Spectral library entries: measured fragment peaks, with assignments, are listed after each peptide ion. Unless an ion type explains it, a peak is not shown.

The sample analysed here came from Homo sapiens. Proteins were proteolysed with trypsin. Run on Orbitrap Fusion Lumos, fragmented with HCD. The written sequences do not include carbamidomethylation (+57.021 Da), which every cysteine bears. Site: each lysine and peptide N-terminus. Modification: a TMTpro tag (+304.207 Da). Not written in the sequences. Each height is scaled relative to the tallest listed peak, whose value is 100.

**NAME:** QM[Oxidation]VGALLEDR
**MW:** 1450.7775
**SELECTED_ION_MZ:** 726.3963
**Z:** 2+
mz I ion
158.0923 1 y1-NH3
175.1188 13 y1
273.1191 1 y2-NH3
290.1457 9 y2
305.2142 2 tag ion
405.2786 3 a1
433.2734 5 b1
516.3101 1 b2-CH4SO
532.2720 1 y4
580.3092 1 b2
615.3790 2 b3-CH4SO
645.3627 2 y5
672.3991 1 b4-CH4SO
694.3969 100 precursor-CH4SO^2
743.4371 3 b5-CH4SO
773.4147 3 y7
807.4361 1 b5
856.5208 3 b6-CH4SO
872.4824 3 y8
920.5178 2 b6
955.5198 5 y9-CH4SO
969.6061 2 b7-CH4SO
1098.6471 3 b8-CH4SO
1162.6453 1 b8
1213.6704 4 b9-CH4SO
1277.6671 1 b9
Probability: 99%

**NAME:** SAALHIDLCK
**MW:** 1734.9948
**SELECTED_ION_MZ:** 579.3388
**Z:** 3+
mz I ion
110.0712 73 immonium H
223.1550 6 internal LH-CO
251.1500 4 internal LH
305.2140 6 tag ion
366.1768 6 internal HID
392.2465 3 b1
392.7355 36 b5^2
449.2772 3 b6^2
451.3202 16 y1
463.2837 7 b2
506.3271 3 a3
506.7910 37 b7^2
534.3210 41 b3
545.3059 4 y6^2
563.3336 3 b8^2
611.3510 27 y2
619.4100 8 a4
647.4050 100 b4
724.4350 18 y3
756.4689 3 a5
784.4637 8 b5
839.4619 39 y4
952.5450 19 y5
1012.5748 3 b7
1089.6052 4 y6
Probability: 99%

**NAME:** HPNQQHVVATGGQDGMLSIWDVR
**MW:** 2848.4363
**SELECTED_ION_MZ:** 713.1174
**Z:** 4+
mz I ion
110.0713 6 immonium H
159.0915 6 immonium W
175.1187 16 y1
274.1871 94 y2
382.5426 6 b7^3
389.2140 11 y3
414.2787 7 a1
415.5654 7 b8^3
439.2440 7 b9^3
442.2735 39 b1
455.2468 13 b5^2
510.9424 8 b12^3
523.7763 63 b6^2
553.6281 8 b13^3
573.3104 51 b7^2
575.2934 37 y4
591.9698 17 b14^3
610.9774 9 b15^3
611.3114 13 b15^3 iso1
622.8447 51 b8^2
658.3633 28 b9^2
688.3774 27 y5
699.8822 13 b10-H2O^2
708.8875 8 b10^2
709.3890 9 b10^2 iso1
728.3929 7 b11-H2O^2
737.3978 10 b11^2
757.4000 6 y6-H2O
765.9086 19 b12^2
775.4095 100 y6
781.4273 5 b4
829.9377 9 b13^2
887.4517 9 b14^2
888.4935 60 y7
907.4541 9 b15-NH3^2
909.4869 11 b5
915.9617 47 b15^2
981.4829 6 b16^2
1019.5341 9 y8
1046.5450 7 b6
1076.5546 18 y9
1145.6141 8 b7
1191.5818 11 y10
1244.6825 6 b8
Probability: 99%

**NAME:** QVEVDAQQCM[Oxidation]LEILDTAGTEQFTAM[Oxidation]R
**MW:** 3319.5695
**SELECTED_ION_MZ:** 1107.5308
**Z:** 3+
mz I ion
175.1187 13 y1
322.1540 19 y2
329.1933 11 y3-CH4SO
390.1688 15 internal M[Oxidation]LE
393.1907 13 y3
433.2729 39 b1
494.2376 15 y4
532.3420 35 b2
550.1998 20 internal CM[Oxidation]LE
641.3066 10 y5
661.3839 73 b3
705.3685 13 y6-CH4SO
760.4526 76 b4
834.4093 11 y7-CH4SO
875.4792 84 b5
898.4066 10 y7
946.5165 75 b6
992.4782 59 y9-CH4SO
1046.5793 10 a7
1056.4771 44 y9
1063.5179 29 y10-CH4SO
1074.5748 100 b7
1127.5144 15 y10
1128.5195 18 y10 iso1
1164.5647 33 y11-CH4SO
1202.6345 50 b8
1228.5637 17 y11
1279.5916 50 y12-CH4SO
1343.5913 27 y12
1344.5923 34 y12 iso1
1392.6752 39 y13-CH4SO
1393.6771 42 y13-CH4SO iso1
1456.6727 20 y13
1457.6771 22 y13 iso1
1505.7633 10 y14-CH4SO
1509.7036 10 b10
Probability: 99%